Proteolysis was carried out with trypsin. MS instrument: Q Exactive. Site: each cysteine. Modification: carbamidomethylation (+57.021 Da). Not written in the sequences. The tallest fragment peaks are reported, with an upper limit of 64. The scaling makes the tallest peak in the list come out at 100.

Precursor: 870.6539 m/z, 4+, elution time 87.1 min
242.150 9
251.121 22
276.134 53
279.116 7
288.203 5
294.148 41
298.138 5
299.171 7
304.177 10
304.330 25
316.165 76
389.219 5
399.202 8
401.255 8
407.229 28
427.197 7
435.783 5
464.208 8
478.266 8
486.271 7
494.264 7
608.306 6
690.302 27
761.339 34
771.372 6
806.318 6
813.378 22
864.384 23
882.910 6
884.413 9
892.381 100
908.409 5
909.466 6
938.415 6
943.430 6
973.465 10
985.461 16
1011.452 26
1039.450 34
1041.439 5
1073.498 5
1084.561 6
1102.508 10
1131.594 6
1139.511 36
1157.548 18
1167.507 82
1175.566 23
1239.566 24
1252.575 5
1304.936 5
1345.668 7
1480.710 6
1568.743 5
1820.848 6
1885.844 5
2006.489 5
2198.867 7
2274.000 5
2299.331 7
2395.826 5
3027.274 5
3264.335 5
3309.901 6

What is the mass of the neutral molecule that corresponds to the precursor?
Using (m/z − 1.00728) × 4, the mass is 3478.586 Da.

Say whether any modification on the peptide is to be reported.
Yes, it has oxidation on M29.

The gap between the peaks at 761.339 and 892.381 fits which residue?
Observed 131.042, residue mass 131.040, matched to methionine (M).

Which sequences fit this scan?
#1 FRCPEAMFQPAFLGMESAGIHETTYNSIM[Oxidation]K [0.99]

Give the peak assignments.
internal-AGI at 242.150, internal-MF-CO at 251.121, internal-FQ at 276.134, internal-MF at 279.116, y2 at 294.148, internal-PEA at 298.138, b2 at 304.177, internal-PAF at 316.165, y3-H2O at 389.219, y3 at 407.229, b3 at 464.208, internal-PAFLG at 486.271, y4 at 494.264, y5 at 608.306, b5 at 690.302, b6 at 761.339, y6 at 771.372, a7 at 864.384, b7 at 892.381, y8-CH4SO at 909.466, y8 at 973.465, a8 at 1011.452, b8 at 1039.450, y9 at 1102.508, a9 at 1139.511, b9 at 1167.507, y10-CH4SO at 1175.566, y10 at 1239.566, y12-CH4SO at 1345.668, y13 at 1480.710, y17-CH4SO at 1820.848